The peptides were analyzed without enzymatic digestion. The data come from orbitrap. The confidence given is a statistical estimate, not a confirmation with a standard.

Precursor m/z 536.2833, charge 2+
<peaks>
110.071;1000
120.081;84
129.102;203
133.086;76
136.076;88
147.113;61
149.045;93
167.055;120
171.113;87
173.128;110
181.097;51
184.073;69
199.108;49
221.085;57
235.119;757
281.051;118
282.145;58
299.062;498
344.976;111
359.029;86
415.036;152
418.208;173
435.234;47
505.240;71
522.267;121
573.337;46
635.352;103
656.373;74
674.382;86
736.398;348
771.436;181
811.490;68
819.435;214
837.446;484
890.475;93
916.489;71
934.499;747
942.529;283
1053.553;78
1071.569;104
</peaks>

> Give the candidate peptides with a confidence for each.
HPTTISPRY
Match confidence: 0.99
Runners-up: none close

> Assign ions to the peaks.
H immonium = 110.071; Y immonium = 136.076; int(PT-CO) = 171.113; int(PT-H2O) = 181.097; int(PT) = 199.108; b2 = 235.119; y3-NH3 = 418.208; y3 = 435.234; y4-NH3 = 505.240; y4 = 522.267; y5 = 635.352; y6 = 736.398; y7-H2O = 819.435; y7 = 837.446; y8-H2O = 916.489; y8 = 934.499